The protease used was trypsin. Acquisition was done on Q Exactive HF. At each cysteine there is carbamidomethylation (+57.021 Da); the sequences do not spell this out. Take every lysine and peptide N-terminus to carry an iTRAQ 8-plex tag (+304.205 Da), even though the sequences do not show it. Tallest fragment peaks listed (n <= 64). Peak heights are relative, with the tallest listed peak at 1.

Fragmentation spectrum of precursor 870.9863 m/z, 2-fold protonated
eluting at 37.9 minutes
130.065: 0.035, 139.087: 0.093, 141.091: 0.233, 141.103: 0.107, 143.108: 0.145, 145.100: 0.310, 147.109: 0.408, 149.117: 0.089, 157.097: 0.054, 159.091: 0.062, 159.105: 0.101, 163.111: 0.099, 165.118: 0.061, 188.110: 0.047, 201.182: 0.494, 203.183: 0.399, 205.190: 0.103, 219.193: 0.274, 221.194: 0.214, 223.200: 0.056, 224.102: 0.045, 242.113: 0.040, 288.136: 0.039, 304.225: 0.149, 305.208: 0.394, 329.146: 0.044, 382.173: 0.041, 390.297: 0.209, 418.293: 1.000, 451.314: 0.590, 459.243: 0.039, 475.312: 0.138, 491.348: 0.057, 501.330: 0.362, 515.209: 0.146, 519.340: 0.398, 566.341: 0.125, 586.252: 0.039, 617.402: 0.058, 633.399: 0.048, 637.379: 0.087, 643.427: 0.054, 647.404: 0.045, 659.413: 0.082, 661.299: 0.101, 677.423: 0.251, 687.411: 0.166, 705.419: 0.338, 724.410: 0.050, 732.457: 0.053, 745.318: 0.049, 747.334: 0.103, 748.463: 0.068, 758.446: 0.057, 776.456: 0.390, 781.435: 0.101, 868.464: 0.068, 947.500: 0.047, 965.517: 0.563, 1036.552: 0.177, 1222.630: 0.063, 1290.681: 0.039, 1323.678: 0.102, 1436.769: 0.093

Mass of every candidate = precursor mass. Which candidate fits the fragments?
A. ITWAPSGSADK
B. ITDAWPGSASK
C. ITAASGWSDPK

A (ITWAPSGSADK).

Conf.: 99%
What each peak is: W immonium = 159.091; internal PSG-H2O = 224.102; internal PSG = 242.113; intact tag = 305.208; internal PSGS = 329.146; a1 = 390.297; b1 = 418.293; y1 = 451.314; a2 = 491.348; b2-H2O = 501.330; internal PSGSAD = 515.209; b2 = 519.340; y2 = 566.341; y3 = 637.379; a3 = 677.423; b3-H2O = 687.411; b3 = 705.419; y4 = 724.410; a4 = 748.463; b4-H2O = 758.446; b4 = 776.456; y5 = 781.435; y6 = 868.464; y7-H2O = 947.500; y7 = 965.517; y8 = 1036.552; y9 = 1222.630; y10 = 1323.678